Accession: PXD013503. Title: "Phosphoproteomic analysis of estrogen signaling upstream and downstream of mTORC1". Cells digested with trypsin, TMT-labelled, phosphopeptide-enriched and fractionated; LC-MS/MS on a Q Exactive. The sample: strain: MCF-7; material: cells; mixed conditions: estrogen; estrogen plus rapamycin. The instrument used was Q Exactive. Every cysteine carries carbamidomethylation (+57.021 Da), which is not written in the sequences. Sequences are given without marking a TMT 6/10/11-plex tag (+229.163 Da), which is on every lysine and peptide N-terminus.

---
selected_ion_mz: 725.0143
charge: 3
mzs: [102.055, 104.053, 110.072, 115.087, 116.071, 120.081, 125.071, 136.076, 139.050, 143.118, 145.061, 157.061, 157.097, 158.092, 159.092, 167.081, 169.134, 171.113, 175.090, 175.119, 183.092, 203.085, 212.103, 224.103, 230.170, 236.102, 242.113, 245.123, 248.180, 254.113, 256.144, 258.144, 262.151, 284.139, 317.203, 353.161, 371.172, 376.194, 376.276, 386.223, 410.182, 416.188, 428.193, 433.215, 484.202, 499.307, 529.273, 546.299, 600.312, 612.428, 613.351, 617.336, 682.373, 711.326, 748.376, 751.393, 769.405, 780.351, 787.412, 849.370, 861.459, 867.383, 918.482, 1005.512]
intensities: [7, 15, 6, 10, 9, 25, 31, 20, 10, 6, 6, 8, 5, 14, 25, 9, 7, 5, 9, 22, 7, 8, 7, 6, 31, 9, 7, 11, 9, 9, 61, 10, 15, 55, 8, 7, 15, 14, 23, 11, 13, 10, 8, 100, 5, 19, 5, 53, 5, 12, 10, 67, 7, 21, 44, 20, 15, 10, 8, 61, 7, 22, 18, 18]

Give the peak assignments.
imm M = 104.053; internal-GL-CO = 143.118; internal-SG = 145.061; y1-NH3 = 158.092; imm W = 159.092; internal-GL = 171.113; internal-MA-CO = 175.090; y1 = 175.119; internal-MA = 203.085; cleaved tag = 230.170; y2-NH3 = 245.123; internal-PW-CO = 256.144; internal-SGL = 258.144; y2 = 262.151; internal-PW = 284.139; b1 = 317.203; internal-SPW-H2O = 353.161; internal-SPW = 371.172; y3 = 376.194; b2-H3PO4 = 386.223; y4-NH3 = 416.188; internal-PWSG = 428.193; y4 = 433.215; b2 = 484.202; b3-H3PO4 = 499.307; y5-NH3 = 529.273; y5 = 546.299; y6-NH3 = 600.312; b4-H3PO4 = 613.351; y6 = 617.336; b4 = 711.326; y7 = 748.376; b5-H2O = 780.351; b6-H3PO4 = 787.412; y8 = 861.459; b6-H2O = 867.383; y9 = 918.482; y10 = 1005.512

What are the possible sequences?
SS[Phospho]LNSSPWSGLMALGNSR, strong, 95%